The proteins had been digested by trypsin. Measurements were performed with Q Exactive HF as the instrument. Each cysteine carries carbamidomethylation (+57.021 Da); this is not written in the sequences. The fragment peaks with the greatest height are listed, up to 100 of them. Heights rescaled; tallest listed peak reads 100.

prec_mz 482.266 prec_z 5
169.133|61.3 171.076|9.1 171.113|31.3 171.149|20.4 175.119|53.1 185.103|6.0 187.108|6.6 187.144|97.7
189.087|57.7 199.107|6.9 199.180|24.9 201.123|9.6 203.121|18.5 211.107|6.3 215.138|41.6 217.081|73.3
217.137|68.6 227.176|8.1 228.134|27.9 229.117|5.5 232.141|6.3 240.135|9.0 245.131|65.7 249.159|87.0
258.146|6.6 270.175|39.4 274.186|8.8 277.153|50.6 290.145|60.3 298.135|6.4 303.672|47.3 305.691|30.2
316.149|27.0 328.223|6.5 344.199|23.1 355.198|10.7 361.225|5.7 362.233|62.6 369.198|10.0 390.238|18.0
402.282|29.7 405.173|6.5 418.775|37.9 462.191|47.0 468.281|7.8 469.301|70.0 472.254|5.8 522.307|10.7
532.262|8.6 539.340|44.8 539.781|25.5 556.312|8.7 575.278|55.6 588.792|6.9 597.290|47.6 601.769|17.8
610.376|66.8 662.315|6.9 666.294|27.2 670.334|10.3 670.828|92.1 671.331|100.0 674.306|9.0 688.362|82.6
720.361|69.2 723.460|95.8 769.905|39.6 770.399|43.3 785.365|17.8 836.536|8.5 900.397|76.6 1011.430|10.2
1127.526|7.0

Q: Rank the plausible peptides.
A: IMVQPEKLSDDDVTILAHKVR, probability 0.99

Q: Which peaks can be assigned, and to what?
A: 175.12 y1 +R | 274.19 y2 +V | 402.28 y3 +K | 539.34 y4 +H | 270.18 y4^2+ | 610.38 y5 +A | 305.69 y5^2+ | 723.46 y6 +L | 362.23 y6^2+ | 836.54 y7 +I | 418.78 y7^2+ | 469.30 y8^2+ +T | 245.13 b2 +IM | 344.20 b3 +V | 472.25 b4 +Q | 522.31 y4-NH3 | 217.14 a2 | 316.15 int LSD | 328.22 int TIL | 355.20 int PEK | 468.28 int PEKL | 670.33 int PEKLSD

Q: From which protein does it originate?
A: Ribonuclease Y (rny, Q8DVK7), residues 487 to 507.

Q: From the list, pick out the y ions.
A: y1, y2, y3, y4, y5, y6, y7 and y8.